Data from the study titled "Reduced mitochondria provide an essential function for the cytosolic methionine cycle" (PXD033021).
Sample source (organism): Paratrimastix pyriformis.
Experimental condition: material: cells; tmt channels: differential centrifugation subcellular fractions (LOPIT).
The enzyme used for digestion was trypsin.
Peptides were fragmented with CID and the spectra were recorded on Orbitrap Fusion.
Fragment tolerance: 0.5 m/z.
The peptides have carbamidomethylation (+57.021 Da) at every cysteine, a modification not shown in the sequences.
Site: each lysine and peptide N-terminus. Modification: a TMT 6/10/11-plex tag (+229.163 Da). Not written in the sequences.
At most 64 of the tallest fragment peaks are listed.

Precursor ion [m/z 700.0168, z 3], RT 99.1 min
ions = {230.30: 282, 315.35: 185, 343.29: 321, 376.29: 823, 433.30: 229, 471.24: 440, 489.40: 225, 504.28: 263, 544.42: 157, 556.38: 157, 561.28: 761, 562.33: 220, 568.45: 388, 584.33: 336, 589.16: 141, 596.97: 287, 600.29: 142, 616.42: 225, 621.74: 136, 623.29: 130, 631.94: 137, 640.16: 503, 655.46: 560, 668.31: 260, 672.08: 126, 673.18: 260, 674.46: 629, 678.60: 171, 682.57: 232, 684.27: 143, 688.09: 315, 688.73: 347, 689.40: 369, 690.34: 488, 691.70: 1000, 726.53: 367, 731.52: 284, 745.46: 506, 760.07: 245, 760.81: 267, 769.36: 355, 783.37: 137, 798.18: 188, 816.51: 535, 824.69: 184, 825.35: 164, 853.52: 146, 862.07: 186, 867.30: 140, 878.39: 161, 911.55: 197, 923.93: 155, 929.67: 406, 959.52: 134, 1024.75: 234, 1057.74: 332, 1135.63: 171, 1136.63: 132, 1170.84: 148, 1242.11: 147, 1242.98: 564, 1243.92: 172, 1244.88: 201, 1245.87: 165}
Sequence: LWAMM(ox)QEGSEEGQK (95%)
Elemental formula: C84[13C]8H146N20[15N]2O29S2
Share of listed intensity explained: 33%
Backbone bonds with an ion: 10 of 13
Protein: glutamate--tRNA ligase (PAPYR_6554, A0ABQ8UM84)
Protein positions: 367-380
Species: Paratrimastix pyriformis
Neutral mass: 2097.029 Da
Order not shown by the fragments: W2-A3, M5-E7
Peak labels: 315.35 a1 | 343.29 b1 | 376.29 y1 | 504.28 y2 | 544.42 y3-NH3 | 561.28 y3 | 562.33 y3 iso1 | 568.45 b7++ | 596.97 b8++ | 600.29 b3 | 640.16 b9++ | 684.27 y10++ | 690.34 y4 | 731.52 b4 | 769.36 b11++ | 798.18 b12++ | 862.07 b13++ | 878.39 b5 or y13++ | 1135.63 b7 | 1136.63 b7 iso1